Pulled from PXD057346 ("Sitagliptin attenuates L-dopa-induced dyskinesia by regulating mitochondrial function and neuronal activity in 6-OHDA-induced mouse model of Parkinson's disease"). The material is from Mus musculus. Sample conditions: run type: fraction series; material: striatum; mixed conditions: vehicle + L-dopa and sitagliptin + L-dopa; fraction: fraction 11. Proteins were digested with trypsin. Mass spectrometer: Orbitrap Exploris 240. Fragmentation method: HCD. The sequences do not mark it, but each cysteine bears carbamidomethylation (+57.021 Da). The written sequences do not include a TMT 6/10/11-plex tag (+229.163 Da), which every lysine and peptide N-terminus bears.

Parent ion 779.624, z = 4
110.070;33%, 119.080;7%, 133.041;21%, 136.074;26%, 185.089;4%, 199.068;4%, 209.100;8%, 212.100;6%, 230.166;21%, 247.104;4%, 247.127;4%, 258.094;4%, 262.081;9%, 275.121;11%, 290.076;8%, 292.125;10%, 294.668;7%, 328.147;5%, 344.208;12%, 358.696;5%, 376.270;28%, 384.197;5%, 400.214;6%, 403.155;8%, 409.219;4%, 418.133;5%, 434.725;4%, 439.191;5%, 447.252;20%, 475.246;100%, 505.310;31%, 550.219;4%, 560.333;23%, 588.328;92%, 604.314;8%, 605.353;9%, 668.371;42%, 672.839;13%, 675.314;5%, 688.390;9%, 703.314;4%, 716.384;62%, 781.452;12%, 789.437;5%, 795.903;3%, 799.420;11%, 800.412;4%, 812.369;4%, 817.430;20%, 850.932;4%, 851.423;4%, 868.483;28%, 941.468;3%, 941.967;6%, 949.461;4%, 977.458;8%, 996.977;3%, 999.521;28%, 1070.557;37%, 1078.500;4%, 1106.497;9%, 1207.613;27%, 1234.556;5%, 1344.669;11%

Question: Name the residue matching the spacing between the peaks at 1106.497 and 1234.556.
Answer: The step is 128.059; glutamine (Q) has residue mass 128.059 and matches it.

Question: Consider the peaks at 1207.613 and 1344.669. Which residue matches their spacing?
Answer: The spacing of 137.056 matches histidine (H), whose residue mass is 137.059.

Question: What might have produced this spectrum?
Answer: GGMIQTCEQYQFVHHAMSLYEK
How sure: very strong, 99%
Next best: none

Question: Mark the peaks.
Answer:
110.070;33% imm(H), 119.080;7% none, 133.041;21% imm(C(cam)), 136.074;26% imm(Y), 185.089;4% none, 199.068;4% none, 209.100;8% internal HA, 212.100;6% none, 230.166;21% intact tag, 247.104;4% none, 247.127;4% internal HH-28, 258.094;4% none, 262.081;9% internal TC, 275.121;11% internal HH, 290.076;8% internal CE, 292.125;10% internal QY, 294.668;7% none, 328.147;5% none, 344.208;12% b2, 358.696;5% none, 376.270;28% y1, 384.197;5% internal FVH, 400.214;6% none, 403.155;8% none, 409.219;4% none, 418.133;5% internal CEQ, 434.725;4% none, 439.191;5% internal YQF, 447.252;20% a3, 475.246;100% b3, 505.310;31% y2, 550.219;4% none, 560.333;23% a4, 588.328;92% b4, 604.314;8% y8(2+), 605.353;9% none, 668.371;42% y3, 672.839;13% y9(2+), 675.314;5% none, 688.390;9% a5, 703.314;4% none, 716.384;62% b5, 781.452;12% y4, 789.437;5% a6, 795.903;3% y11(2+), 799.420;11% b6-18, 800.412;4% b6-17, 812.369;4% none, 817.430;20% b6, 850.932;4% y12-18(2+), 851.423;4% y12-17(2+), 868.483;28% y5, 941.468;3% y13(2+), 941.967;6% y13(2+) iso1, 949.461;4% a7, 977.458;8% b7, 996.977;3% y14-17(2+), 999.521;28% y6, 1070.557;37% y7, 1078.500;4% a8, 1106.497;9% b8, 1207.613;27% y8, 1234.556;5% b9, 1344.669;11% y9

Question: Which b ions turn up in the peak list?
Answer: b2, b3, b4, b5, b6, b7, b8 and b9.

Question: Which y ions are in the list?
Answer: y1, y2, y3, y4, y5, y6, y7, y8, y9, y11 and y13.

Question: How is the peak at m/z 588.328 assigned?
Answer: The m/z 588.328 peak is b4, meaning the first 4 residues (GGMI), charge 1+.

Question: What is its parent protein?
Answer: Tyrosine-protein phosphatase non-receptor type 5 (Ptpn5, P54830), residues 512 to 533.